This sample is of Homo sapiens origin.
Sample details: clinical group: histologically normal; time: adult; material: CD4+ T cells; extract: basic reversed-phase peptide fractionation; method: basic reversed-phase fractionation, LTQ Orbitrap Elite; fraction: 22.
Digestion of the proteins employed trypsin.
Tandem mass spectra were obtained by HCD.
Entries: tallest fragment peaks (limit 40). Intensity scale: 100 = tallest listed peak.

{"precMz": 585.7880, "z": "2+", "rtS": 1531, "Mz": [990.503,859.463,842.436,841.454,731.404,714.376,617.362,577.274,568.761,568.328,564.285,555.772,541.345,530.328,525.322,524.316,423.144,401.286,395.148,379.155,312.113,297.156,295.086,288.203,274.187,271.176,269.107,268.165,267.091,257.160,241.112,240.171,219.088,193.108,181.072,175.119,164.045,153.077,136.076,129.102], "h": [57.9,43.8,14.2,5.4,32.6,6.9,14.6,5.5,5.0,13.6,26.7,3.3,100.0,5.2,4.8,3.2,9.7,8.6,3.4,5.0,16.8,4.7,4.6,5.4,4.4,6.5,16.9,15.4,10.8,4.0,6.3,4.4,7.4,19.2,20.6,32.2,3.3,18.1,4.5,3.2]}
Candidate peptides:
1. (carb)-HMQNSEIIR | 99%
Theoretical neutral mass: 1169.5611 Da | Matched intensity: 53% | Bonds covered: 8 of 8 | Organism: Homo sapiens | Observed mass: 1169.561 Da
Peak identities:
  153.077 a1
  175.119 y1
  181.072 b1
  271.176 y2-NH3
  288.203 y2
  312.113 b2
  401.286 y3
  423.144 b3-NH3
  530.328 y4
  577.274 precursor-NH3++
  617.362 y5
  714.376 y6-NH3
  731.404 y6
  841.454 y7-H2O
  842.436 y7-NH3
  859.463 y7
  990.503 y8